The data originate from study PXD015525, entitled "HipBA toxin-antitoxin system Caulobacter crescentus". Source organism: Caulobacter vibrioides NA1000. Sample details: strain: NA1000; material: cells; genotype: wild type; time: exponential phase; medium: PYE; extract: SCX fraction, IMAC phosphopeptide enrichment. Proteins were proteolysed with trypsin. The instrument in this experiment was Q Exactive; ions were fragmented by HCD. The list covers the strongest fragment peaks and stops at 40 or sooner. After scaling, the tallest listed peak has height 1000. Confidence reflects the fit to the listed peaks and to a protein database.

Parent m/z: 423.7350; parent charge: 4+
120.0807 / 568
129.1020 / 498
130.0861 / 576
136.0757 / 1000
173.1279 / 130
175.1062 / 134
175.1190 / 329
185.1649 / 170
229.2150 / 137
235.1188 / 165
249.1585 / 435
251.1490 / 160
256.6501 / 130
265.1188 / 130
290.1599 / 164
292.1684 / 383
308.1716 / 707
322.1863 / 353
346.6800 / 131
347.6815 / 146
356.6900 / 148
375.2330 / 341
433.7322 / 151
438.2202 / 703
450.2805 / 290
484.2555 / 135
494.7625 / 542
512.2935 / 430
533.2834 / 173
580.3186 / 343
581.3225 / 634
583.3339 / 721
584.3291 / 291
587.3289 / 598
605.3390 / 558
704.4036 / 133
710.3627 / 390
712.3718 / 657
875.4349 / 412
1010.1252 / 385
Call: AVHPTVVLYEAHSIR (99%)
Calculated mass: 1690.9155 Da
Matched intensity: 57%
Bonds covered: 9 of 14
Source protein: N-formylglutamate deformylase (CCNA_01009, A0A0H3C694)
Position in protein: 137-151
Organism: Caulobacter vibrioides
Observed mass: 1690.911 Da
Order taken from the database: A1-H3, P4-V6, S13-I14
Assigned peaks:
136.0757 Y immonium
175.1190 y1
235.1188 int HP
256.6501 y4++
290.1599 b3-H2O
292.1684 y5++
308.1716 b3
347.6815 y6-H2O++
356.6900 y6++
375.2330 y3
438.2202 y7++
494.7625 y8++
512.2935 y4
583.3339 y5
587.3289 b6-H2O
605.3390 b6
704.4036 b7
712.3718 y6
875.4349 y7